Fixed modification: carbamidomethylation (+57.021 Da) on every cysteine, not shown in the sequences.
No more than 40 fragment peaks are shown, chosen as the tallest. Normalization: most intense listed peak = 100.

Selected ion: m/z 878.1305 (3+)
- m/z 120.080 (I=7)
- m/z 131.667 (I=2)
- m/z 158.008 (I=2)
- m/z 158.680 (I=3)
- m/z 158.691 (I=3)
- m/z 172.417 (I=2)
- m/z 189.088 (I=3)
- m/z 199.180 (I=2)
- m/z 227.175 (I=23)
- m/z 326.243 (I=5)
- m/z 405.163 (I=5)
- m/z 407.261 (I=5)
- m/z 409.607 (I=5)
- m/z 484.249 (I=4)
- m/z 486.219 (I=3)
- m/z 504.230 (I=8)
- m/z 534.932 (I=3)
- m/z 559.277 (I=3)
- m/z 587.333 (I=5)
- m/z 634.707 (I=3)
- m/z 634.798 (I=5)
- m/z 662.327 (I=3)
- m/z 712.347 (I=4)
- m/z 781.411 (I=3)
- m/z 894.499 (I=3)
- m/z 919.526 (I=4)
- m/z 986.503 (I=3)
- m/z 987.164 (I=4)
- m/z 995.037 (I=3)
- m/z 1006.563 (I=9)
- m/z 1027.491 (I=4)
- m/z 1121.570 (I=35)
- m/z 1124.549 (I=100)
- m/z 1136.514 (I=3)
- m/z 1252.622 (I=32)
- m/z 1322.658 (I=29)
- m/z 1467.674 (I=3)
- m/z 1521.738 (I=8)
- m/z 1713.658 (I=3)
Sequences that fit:
* LIVPNSNGVITTTPTPPGQYFYPR | 90%
Mods: none
Calculated monoisotopic mass: 2631.3697 Da
Matched intensity: 50%
Bond coverage: 7 of 23
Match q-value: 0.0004
Species: Homo sapiens
Precursor neutral mass: 2631.370 Da
Order not fixed by the main ion series: P4-V9, I10-T12, P14-T15, P17-R24
Fragment assignments: {"120.080": "immonium F", "199.180": "a2", "227.175": "b2", "326.243": "b3", "712.347": "y12++", "894.499": "b9", "1027.491": "y8", "1124.549": "y9", "1322.658": "y11"}

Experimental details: The origin of the sample is Homo sapiens. Experimental condition: strain: HCT116; material: cells; treatment: DSP crosslinking; extract: immunoprecipitation, on-bead tryptic digest. Enzymatic digestion was performed using trypsin. Measured on Q Exactive Plus. Note that fragments of known charge are reported as if singly charged.